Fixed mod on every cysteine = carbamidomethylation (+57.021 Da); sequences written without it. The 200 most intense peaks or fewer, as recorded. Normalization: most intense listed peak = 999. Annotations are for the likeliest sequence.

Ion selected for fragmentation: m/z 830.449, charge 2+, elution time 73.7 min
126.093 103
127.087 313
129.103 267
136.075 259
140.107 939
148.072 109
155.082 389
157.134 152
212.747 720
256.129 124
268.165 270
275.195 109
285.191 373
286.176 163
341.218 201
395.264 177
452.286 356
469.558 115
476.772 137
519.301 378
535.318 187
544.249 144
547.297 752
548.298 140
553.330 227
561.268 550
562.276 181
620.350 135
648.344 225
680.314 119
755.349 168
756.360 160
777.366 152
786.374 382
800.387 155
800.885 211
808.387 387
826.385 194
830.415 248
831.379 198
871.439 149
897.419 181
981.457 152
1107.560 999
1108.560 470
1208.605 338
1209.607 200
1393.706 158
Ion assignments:
561.268 → y(5)
755.349 → y(7) +GH
826.385 → y(8) +A
897.419 → y(9) +A
1107.560 → y(11) +PI
1208.605 → y(12) +T
155.082 → b(2) +GP
268.165 → b(3) +L
452.286 → b(4) +K(prop)
553.330 → b(5) +T
680.314 → y(6)-H2O
535.318 → b(5)-H2O
127.087 → a(2)
286.176 → internal K(prop)T
395.264 → internal PLK(prop)
547.297 → internal PIAAGH
548.298 → internal PIAAGH 13C
562.276 → y(5) 13C
1108.560 → y(11) 13C
1209.607 → y(12) 13C
Rank 1: GPLK(prop)TPIAAGHPSMNL (90%)
Mods: propionylation on K4 | Share of listed intensity explained: 48% | Bond coverage: 8 of 15 | Source protein: Isocitrate dehydrogenase [NAD] subunit alpha, mitochondrial (Idh3a, Q9D6R2) | Protein positions: 97-112 | Species: Mus musculus | Measured neutral mass: 1658.883 Da

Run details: Species sampled: Mus musculus. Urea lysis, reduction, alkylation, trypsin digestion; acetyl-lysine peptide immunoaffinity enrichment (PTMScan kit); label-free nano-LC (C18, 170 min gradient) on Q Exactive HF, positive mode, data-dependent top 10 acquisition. Experimental condition: strain: 3T3-L1; material: differentiating adipocyte cells; extract: acetyl-lysine peptide immunoaffinity enrichment. The peptides result from digestion with trypsin. Acquired on Q Exactive HF.